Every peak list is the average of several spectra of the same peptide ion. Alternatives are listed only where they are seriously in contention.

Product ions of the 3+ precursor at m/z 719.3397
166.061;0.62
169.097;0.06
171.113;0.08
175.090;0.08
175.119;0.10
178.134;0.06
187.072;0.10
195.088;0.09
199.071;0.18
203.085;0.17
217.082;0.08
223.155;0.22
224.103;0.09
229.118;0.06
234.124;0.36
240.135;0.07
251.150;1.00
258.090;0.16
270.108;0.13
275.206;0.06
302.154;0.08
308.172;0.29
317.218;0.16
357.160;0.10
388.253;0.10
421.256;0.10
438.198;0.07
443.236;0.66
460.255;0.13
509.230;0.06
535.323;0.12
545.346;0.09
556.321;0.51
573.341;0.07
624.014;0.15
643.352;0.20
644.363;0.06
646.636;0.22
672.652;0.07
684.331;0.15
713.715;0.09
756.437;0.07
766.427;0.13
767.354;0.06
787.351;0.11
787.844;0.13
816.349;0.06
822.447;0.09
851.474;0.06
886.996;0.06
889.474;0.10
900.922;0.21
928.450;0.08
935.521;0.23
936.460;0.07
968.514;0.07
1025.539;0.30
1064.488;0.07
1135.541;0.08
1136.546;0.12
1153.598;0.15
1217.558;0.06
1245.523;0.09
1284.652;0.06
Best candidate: IHGLADCM[Carbamidomethyl]QGEM[Carbamidomethyl]ISLPGNR
Match confidence: 40%
Alternatives: IHGLAD[Carbamidomethyl]CMQGEM[Carbamidomethyl]ISLPGNR (25%); IHGLAD[Carbamidomethyl]CM[Carbamidomethyl]QGEMISLPGNR (10%); none of these (25%)
Annotated peaks, assuming the first:
251.150	b(2)
443.236	y(4)
556.321	y(5)
308.172	b(3)
223.155	a(2)
643.352	y(6)
175.119	y(1)
421.256	b(4)
756.437	y(7)
644.363	y(6) isotope

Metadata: The origin of the sample is Escherichia coli. The technique used to fragment the peptides was HCD.